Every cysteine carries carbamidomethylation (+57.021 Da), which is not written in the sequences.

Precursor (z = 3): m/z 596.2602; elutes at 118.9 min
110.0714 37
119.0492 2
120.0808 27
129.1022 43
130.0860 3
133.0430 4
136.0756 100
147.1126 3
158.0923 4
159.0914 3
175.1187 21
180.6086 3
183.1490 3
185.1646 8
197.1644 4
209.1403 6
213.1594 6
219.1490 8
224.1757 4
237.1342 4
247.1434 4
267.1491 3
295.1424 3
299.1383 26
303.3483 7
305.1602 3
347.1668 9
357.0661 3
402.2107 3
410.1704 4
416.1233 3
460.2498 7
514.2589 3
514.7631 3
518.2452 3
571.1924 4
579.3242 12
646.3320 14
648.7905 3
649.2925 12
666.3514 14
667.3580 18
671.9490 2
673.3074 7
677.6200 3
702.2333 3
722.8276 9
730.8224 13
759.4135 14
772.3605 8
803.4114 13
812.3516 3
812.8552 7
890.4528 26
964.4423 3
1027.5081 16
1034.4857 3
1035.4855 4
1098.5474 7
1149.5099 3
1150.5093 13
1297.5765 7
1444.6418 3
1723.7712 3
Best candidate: YYDCSAHMLWIGDR, secure, 99%
PTMs: only the fixed ones
Elemental formula: C79H111N21O23S2
Calculated mass: 1785.7603 Da
Precursor mass error: -0.9 ppm
Matched intensity: 51%
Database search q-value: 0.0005
Precursor neutral mass: 1785.759 Da
Order not shown by the fragments: C4-S5, G12-D13
Fragment matches:
110.0714 37 immonium H
119.0492 2 ?
120.0808 27 ?
129.1022 43 ?
130.0860 3 ?
133.0430 4 immonium C(cam)
136.0756 100 immonium Y
147.1126 3 ?
158.0923 4 y(1)-NH3+
159.0914 3 immonium W
175.1187 21 y(1)+
180.6086 3 ?
183.1490 3 ?
185.1646 8 ?
197.1644 4 ?
209.1403 6 ?
213.1594 6 ?
219.1490 8 ?
224.1757 4 ?
237.1342 4 ?
247.1434 4 ?
267.1491 3 ?
295.1424 3 ?
299.1383 26 a(2)+
303.3483 7 ?
305.1602 3 ?
347.1668 9 y(3)+
357.0661 3 ?
402.2107 3 ?
410.1704 4 ?
416.1233 3 ?
460.2498 7 y(4)+
514.2589 3 y(8)++
514.7631 3 y(8)++ iso1
518.2452 3 ?
571.1924 4 ?
579.3242 12 ?
646.3320 14 y(5)+
648.7905 3 ?
649.2925 12 ?
666.3514 14 ?
667.3580 18 ?
671.9490 2 ?
673.3074 7 y(11)++
677.6200 3 ?
702.2333 3 ?
722.8276 9 ?
730.8224 13 y(12)++
759.4135 14 y(6)+
772.3605 8 ?
803.4114 13 ?
812.3516 3 y(13)++
812.8552 7 ?
890.4528 26 y(7)+
964.4423 3 ?
1027.5081 16 y(8)+
1034.4857 3 ?
1035.4855 4 ?
1098.5474 7 y(9)+
1149.5099 3 ?
1150.5093 13 ?
1297.5765 7 ?
1444.6418 3 ?
1723.7712 3 ?

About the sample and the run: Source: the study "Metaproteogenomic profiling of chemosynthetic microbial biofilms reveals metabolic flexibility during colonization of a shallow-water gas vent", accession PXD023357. Peptides were generated by digestion with trypsin.